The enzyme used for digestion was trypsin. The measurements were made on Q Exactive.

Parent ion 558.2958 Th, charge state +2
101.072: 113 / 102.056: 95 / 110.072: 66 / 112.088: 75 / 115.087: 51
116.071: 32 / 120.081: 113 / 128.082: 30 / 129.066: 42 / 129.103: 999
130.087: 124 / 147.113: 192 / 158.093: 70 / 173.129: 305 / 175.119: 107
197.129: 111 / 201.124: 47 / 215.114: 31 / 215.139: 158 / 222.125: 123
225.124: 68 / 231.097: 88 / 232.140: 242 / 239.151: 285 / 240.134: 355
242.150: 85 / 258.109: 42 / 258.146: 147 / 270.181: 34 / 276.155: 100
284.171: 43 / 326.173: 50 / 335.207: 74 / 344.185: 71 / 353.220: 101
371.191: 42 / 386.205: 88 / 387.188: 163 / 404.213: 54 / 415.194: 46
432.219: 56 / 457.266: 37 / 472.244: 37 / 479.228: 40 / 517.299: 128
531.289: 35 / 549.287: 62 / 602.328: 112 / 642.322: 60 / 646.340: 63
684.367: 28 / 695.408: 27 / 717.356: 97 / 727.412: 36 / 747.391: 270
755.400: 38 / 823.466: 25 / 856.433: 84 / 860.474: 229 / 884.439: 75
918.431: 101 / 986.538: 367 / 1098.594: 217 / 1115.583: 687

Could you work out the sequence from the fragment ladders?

From precursor m/z 558.2958 and charge 2+, the neutral mass comes to 1114.577 Da.

y series, C-terminal end first, starting from the mass of water plus a proton (19.018):
y1 175.119: +156.101 = R
y2 232.140: +57.021 = G
y4 432.219: +200.079 = a gap consistent with A + E
y5 531.289: +99.070 = V
y6 602.328: +71.039 = A
y7 717.356: +115.028 = D
y9 986.538: +269.182 = a gap consistent with L/I + R
Delta (MH+ - last y): 129.05 = E

b ladder as read from the N-terminus, with a proton (1.007) as the base:
b? 684.367: +683.360 = a stretch of undetermined residues
b? 755.400: +71.033 = A
b? 884.439: +129.039 = E
Taking water and the last b ion from MH+ leaves 213.13 = a gap consistent with G + R

Sequence with mass gaps: E<gap 269.182>DAVAEGR.

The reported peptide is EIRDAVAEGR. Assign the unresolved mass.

IR accounts for the 269.182 gap (calc. 269.185).
The whole peptide comes to 1114.573 Da, against 1114.577 measured.

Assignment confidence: very strong, 99%
Peak labels: {"175.119": "y1", "232.140": "y2", "432.219": "y4", "531.289": "y5", "602.328": "y6", "717.356": "y7", "986.538": "y9", "684.367": "b6", "755.400": "b7", "884.439": "b8", "158.093": "y1-17", "215.114": "y2-17", "415.194": "y4-17", "856.433": "y8-17", "225.124": "b2-18", "102.056": "a1", "215.139": "a2", "727.412": "a7", "549.287": "parent-18(2+)", "1115.583": "parent", "242.150": "int. AVA", "258.109": "int. AEG", "371.191": "int. AVAE", "112.088": "R-17 immonium"}